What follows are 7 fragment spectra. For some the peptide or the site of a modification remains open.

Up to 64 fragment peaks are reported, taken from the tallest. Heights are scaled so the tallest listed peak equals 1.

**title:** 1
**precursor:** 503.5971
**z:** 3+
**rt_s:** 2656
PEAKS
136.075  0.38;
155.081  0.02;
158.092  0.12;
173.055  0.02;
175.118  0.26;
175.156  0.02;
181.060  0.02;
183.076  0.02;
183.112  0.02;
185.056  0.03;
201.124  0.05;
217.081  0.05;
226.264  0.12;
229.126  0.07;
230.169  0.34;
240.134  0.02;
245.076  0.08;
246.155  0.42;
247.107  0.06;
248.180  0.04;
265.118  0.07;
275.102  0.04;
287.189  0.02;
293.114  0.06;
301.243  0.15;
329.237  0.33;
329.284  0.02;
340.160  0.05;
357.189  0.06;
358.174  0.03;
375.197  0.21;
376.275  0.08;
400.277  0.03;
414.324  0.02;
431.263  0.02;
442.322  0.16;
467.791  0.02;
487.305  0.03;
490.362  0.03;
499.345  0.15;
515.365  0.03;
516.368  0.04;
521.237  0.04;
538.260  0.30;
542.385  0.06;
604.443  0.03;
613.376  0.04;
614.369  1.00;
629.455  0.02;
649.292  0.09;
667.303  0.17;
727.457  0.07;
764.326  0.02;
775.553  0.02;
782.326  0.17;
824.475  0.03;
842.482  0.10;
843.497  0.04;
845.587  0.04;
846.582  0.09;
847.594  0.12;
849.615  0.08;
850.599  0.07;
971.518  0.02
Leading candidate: unidentified

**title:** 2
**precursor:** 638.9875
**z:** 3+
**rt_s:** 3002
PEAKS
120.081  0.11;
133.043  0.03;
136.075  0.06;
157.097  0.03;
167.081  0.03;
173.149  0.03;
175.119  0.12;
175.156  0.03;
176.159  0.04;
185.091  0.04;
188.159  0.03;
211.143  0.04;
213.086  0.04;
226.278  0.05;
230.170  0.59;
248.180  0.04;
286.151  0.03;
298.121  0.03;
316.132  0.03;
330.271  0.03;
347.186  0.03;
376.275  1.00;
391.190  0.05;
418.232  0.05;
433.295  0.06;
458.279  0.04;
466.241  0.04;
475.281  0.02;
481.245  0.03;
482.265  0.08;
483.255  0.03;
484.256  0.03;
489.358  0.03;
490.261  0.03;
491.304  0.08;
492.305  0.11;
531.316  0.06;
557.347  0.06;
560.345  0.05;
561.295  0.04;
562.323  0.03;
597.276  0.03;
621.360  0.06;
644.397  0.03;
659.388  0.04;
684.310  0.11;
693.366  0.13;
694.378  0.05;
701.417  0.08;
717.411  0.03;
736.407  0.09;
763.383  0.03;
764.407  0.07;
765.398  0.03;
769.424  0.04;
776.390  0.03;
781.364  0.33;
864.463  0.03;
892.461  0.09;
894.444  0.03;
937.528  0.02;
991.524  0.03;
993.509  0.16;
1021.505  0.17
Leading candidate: unidentified

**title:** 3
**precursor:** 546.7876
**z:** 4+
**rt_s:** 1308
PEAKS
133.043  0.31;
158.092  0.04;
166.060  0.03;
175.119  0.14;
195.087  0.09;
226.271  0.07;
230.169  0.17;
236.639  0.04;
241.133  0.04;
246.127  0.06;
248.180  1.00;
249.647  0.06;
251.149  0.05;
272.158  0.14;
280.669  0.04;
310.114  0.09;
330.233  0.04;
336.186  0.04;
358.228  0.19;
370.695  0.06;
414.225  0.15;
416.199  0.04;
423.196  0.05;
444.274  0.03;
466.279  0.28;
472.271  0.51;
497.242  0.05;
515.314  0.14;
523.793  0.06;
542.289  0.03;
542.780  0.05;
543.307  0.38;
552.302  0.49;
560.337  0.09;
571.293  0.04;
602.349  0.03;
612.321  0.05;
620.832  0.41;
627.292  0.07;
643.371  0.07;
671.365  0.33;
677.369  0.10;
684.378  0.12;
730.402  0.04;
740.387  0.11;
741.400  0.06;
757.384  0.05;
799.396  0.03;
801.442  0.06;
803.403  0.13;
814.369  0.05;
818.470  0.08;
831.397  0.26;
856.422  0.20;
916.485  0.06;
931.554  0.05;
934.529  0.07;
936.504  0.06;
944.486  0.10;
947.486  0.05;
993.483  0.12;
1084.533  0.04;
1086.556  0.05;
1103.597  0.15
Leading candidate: unidentified

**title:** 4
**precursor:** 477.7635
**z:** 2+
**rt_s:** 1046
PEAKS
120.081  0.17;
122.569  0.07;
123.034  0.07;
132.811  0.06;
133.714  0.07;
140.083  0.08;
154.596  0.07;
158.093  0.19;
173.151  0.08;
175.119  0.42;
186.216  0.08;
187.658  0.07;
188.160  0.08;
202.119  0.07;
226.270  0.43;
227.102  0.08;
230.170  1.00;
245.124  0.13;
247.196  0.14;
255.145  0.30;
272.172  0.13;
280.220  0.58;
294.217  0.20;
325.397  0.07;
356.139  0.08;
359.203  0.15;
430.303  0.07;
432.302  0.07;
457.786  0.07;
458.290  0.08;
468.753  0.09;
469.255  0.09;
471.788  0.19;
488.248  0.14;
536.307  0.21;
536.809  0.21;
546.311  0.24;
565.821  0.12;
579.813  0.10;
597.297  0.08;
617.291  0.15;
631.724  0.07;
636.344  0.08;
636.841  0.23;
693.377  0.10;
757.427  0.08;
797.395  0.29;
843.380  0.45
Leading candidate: not identified

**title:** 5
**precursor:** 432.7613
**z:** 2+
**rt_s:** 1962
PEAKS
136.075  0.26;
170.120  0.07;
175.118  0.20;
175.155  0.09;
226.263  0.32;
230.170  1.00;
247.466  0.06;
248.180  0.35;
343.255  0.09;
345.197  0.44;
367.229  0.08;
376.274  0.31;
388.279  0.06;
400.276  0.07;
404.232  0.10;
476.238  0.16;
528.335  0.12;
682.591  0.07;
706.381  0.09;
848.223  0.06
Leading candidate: no peptide assigned

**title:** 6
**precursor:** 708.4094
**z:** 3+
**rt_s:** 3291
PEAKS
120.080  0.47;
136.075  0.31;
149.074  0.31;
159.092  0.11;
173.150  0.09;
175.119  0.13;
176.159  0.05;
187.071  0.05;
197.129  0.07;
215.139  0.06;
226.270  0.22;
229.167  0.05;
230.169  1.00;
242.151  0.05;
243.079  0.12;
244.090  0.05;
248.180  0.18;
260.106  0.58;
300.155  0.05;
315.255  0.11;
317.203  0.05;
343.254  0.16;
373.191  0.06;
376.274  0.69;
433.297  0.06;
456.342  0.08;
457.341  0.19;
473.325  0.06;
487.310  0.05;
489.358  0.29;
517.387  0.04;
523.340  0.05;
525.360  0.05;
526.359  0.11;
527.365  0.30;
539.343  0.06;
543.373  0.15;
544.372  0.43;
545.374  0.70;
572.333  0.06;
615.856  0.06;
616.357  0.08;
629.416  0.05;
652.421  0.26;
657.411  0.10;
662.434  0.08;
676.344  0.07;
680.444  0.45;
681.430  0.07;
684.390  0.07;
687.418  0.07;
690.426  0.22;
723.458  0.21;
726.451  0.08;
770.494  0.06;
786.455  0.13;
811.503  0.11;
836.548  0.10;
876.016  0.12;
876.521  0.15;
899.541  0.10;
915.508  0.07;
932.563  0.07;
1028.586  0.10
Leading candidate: unknown

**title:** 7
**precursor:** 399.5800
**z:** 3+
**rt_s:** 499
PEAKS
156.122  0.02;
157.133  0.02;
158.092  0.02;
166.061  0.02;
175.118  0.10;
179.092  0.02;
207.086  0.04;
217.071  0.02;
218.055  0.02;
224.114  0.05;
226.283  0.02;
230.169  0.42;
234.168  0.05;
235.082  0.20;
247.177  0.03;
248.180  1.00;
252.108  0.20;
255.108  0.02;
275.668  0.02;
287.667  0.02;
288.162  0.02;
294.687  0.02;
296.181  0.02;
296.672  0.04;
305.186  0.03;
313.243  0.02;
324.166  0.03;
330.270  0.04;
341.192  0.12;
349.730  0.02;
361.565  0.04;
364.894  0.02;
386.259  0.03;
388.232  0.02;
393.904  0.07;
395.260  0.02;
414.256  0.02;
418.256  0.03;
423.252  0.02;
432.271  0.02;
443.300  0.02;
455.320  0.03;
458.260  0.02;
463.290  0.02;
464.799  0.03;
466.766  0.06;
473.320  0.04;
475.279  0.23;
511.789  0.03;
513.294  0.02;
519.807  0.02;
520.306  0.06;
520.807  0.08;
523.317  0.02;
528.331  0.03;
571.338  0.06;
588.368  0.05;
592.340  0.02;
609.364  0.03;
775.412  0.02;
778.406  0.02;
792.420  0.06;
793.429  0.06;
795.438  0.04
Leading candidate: unknown

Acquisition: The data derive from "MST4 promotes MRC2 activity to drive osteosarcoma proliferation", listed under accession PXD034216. Sample source (organism): Homo sapiens. Proteolytic enzyme: trypsin. Fragmentation was carried out by HCD, with Orbitrap Fusion as the instrument.